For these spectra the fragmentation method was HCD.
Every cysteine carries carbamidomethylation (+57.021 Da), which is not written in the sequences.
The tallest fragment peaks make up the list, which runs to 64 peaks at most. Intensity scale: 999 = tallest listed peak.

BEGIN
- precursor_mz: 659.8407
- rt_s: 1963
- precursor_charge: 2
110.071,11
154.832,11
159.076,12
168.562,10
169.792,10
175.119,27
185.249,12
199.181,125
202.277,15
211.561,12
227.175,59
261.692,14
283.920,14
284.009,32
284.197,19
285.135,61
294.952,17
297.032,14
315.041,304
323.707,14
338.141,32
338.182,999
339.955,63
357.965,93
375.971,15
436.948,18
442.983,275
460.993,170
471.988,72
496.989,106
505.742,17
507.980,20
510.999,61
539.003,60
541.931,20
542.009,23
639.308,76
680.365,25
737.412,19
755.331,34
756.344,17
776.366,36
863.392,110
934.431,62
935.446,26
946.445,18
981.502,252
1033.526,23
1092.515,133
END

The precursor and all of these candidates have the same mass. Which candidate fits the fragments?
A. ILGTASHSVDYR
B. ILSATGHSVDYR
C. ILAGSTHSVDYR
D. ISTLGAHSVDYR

A
Matched b and y ions by option: 11 for A, 9 for B, 8 for C and 6 for D.

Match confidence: almost certain
Fragment annotation: 175.119 is y(1); 338.182 is y(2); 639.308 is y(5); 776.366 is y(6); 863.392 is y(7); 934.431 is y(8); 1092.515 is y(10); 227.175 is b(2); 284.197 is b(3); 680.365 is b(7); 981.502 is b(10); 199.181 is a(2); 159.076 is GT internal; 110.071 is Imm-H